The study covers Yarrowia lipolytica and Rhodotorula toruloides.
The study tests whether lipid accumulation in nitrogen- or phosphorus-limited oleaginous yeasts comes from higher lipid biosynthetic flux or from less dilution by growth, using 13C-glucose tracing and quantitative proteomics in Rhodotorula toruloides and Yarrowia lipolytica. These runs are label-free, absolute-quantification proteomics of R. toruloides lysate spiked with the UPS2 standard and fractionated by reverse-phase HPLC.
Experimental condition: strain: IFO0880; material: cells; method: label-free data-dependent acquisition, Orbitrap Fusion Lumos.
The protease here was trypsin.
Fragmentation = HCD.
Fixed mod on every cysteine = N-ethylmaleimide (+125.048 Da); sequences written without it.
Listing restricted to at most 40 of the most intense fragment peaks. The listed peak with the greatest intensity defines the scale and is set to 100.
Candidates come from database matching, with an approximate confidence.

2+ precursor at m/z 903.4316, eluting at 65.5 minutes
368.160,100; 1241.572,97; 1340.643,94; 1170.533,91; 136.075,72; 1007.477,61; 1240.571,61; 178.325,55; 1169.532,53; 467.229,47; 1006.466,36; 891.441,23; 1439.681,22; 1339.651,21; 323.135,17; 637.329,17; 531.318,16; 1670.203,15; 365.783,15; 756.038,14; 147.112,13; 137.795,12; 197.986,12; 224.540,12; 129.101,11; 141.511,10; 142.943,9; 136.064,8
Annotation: y1 = 147.11, y5 = 531.32, y9 = 891.44, y10 = 1006.47, y11 = 1169.53, y12 = 1240.57, y13 = 1339.65, b3 = 368.16, b4 = 467.23, b6 = 637.33, y1-H2O = 129.10, imm Y = 136.08
Suggested sequence: GFYVVAYDGSTDEAALK
Match confidence: 99%
Alternative assignments: none close
Modified residues: none
Elemental formula: C82H120N18O28
Intensity explained: 46%
Backbone bonds with an ion: 8 of 16
Stretches of unproven order: G1-Y3, G9-D12, E13-L16